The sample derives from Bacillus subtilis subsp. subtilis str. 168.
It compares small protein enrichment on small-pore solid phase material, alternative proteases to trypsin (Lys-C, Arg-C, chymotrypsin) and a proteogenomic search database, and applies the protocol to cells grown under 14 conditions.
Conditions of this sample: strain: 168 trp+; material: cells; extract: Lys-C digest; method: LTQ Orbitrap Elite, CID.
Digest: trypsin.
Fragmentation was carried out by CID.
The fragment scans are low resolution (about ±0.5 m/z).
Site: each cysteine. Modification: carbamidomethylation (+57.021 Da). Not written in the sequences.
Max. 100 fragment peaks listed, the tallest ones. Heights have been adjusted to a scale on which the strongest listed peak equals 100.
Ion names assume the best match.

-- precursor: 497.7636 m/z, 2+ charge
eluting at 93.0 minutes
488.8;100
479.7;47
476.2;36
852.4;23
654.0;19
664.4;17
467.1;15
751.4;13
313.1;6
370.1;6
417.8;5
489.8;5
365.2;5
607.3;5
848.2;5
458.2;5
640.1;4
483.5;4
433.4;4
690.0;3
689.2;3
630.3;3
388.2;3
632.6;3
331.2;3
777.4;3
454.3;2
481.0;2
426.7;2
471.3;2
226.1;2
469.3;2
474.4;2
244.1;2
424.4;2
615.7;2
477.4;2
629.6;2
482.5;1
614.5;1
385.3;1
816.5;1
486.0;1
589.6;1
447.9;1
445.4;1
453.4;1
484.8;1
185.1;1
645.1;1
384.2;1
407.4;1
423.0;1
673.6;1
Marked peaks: y3 = 365.2, y5 = 607.3, y6 = 664.4, y7 = 751.4, y8 = 852.4, y8^2 = 426.7, b3 = 331.2, b4 = 388.2, b6 = 630.3, b7 = 777.4, b2-H2O = 226.1, b3-H2O = 313.1, b4-H2O = 370.1, p-H2O^2 = 488.8
Proposed peptide: (carb)-VTSGLEFAK (prob. 0.90)
PTMs: carbamylation on the N-terminus | Elemental formula: C44H71N11O15 | Calculated monoisotopic mass: 993.5131 Da | Precursor error: -0.5 ppm | Intensity explained: 49% | Cleavages seen: 6 of 8 | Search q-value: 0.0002 | Source protein: Peptidyl-prolyl cis-trans isomerase B (ppiB, P35137)